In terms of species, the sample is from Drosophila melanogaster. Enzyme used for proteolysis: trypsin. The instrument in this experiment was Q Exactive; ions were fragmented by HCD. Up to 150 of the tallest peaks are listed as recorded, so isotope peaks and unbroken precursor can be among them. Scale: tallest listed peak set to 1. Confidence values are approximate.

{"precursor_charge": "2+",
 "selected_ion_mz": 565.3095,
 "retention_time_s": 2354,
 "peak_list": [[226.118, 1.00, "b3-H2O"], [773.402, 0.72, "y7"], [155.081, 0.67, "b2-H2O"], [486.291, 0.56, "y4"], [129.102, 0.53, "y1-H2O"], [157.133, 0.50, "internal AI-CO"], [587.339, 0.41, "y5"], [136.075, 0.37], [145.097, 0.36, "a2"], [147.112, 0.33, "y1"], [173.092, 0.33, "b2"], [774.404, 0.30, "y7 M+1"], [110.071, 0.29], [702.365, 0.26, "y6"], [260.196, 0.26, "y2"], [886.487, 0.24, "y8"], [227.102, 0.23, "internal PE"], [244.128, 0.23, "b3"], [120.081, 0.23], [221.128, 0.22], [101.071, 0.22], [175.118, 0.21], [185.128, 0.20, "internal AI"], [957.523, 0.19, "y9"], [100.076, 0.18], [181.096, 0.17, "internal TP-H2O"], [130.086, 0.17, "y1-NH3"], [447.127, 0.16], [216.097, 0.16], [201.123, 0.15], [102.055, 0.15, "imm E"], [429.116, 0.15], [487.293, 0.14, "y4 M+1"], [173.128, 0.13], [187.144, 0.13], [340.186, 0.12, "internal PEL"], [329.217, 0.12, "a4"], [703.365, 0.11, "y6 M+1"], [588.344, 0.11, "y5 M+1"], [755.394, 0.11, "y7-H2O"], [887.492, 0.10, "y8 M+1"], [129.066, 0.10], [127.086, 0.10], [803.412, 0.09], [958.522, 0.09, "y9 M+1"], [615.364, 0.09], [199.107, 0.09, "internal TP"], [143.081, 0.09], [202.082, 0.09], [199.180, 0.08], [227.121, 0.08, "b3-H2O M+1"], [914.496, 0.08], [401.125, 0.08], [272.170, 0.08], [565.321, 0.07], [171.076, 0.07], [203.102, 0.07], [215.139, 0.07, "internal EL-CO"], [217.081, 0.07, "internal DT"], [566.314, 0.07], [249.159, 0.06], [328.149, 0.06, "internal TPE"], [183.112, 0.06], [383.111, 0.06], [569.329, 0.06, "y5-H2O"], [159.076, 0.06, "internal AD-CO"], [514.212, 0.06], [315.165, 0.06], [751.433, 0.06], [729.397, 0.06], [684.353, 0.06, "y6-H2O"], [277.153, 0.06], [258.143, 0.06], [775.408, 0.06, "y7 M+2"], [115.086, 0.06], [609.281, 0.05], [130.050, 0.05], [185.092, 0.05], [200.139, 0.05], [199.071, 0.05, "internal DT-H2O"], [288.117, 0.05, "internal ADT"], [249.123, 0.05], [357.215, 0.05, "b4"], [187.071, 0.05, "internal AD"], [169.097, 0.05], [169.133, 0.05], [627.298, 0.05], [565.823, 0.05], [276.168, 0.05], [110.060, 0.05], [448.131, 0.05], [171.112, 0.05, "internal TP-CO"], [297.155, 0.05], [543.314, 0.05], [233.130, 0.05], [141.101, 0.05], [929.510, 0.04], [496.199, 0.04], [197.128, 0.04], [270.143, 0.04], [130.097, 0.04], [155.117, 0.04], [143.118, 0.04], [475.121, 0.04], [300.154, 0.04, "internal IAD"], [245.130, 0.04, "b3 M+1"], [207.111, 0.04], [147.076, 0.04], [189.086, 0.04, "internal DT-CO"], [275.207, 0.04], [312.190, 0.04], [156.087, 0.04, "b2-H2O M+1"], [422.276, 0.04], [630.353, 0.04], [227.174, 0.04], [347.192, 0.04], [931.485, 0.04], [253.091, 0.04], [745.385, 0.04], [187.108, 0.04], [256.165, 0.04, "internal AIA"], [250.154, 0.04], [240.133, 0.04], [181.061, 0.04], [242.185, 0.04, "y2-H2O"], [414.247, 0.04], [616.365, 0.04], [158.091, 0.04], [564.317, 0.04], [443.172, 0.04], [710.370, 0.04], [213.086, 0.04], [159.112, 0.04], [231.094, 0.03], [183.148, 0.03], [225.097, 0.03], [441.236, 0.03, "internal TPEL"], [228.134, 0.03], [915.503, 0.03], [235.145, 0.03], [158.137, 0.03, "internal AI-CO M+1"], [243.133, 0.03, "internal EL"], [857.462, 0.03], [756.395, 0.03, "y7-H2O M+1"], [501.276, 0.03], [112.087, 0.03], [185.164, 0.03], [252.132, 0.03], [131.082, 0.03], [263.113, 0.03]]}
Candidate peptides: {"ATAIADTPELK": 0.99}
Elemental formula: C49H84N12O18
Monoisotopic mass: 1128.6027 Da
Bonds covered: 8 of 10
Source protein: LIM and SH3 domain protein Lasp (Lasp, Q8I7C3)
Location: 62-72
Taxon: Drosophila melanogaster
Precursor neutral mass: 1128.604 Da
Stretches of unproven order: A1-T2, P8-E9